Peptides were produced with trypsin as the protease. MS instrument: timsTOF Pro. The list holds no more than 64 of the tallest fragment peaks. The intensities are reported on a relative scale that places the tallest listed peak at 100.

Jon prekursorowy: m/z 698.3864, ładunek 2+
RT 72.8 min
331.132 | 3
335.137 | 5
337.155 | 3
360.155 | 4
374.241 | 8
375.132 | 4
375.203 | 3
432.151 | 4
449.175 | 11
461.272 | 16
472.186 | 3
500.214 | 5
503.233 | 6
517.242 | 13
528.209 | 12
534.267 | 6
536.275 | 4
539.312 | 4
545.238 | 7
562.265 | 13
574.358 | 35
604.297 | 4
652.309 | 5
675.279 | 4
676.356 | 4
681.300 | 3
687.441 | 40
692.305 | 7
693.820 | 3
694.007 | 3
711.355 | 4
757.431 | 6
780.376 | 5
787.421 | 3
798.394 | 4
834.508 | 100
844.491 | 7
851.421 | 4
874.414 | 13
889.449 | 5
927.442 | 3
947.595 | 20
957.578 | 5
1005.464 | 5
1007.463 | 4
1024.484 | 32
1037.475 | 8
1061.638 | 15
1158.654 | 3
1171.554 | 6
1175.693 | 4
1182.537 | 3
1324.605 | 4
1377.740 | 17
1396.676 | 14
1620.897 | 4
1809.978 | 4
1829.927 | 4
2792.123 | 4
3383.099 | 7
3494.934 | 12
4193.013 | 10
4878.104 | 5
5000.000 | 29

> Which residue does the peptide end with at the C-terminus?
Lysine, i.e. K.

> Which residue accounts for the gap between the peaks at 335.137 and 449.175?
Gap of 114.038 observed, consistent with residue mass 114.043 for asparagine (N).

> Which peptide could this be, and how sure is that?
GYNNIFLLSGGLK 99%

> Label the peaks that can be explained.
| m/z | ion |
|---|---|
| 335.137 | b3 |
| 374.241 | y4 |
| 375.203 | internal-NIF |
| 432.151 | b4-NH3 |
| 449.175 | b4 |
| 461.272 | y5 |
| 534.267 | a5 |
| 545.238 | b5-NH3 |
| 562.265 | b5 |
| 574.358 | y6 |
| 687.441 | y7 |
| 692.305 | b6-NH3 |
| 834.508 | y8 |
| 947.595 | y9 |
| 1061.638 | y10 |
| 1158.654 | y11-NH3 |
| 1175.693 | y11 |

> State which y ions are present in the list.
y4, y5, y6, y7, y8, y9, y10 and y11.